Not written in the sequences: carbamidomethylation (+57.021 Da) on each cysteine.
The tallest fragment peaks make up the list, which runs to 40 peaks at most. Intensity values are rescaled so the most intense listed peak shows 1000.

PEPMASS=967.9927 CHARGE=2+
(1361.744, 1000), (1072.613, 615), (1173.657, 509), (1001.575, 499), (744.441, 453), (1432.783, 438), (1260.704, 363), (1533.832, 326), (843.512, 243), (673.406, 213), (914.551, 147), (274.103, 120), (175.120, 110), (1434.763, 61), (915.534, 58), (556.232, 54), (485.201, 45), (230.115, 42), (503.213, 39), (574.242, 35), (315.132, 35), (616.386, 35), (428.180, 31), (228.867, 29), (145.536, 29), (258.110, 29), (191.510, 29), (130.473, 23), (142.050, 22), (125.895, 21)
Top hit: SGEQTATSTASAVAGGATVLR
Conf.: near certain
Molecular formula: C78H135N25O32 | Precursor mass error: +0.2 ppm | Explained intensity: 95% | Bond coverage: 14 of 20 | From protein: Host cell factor 1 (LOC113499867, A0A7E5W6G8) | Location: 698-718 | Species: Trichoplusia ni | Neutral mass: 1933.971 Da | Order not shown by the fragments: S1-E3, G16-L20
What each peak is: y1 = 175.120, internal QT = 230.115, internal EQ = 258.110, b3 = 274.103, internal GEQ = 315.132, b5-18 = 485.201, b5 = 503.213, b6-18 = 556.232, b6 = 574.242, y6 = 616.386, y7 = 673.406, y8 = 744.441, y9 = 843.512, y10 = 914.551, y11 = 1001.575, y12 = 1072.613, y13 = 1173.657, y14 = 1260.704, y15 = 1361.744, y16 = 1432.783, y17 = 1533.832

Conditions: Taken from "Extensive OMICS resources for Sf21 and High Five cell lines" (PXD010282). The study covers Spodoptera frugiperda and Trichoplusia ni. Conditions of this sample: strain: High Five; material: cells; extract: tryptic peptides, high pH reversed-phase prefractionated; method: MaxQuant Andromeda peak list, HCD FTMS. The protease here was trypsin. Multiply charged fragments may be listed at their singly charged m/z, since the data were charge-deconvoluted.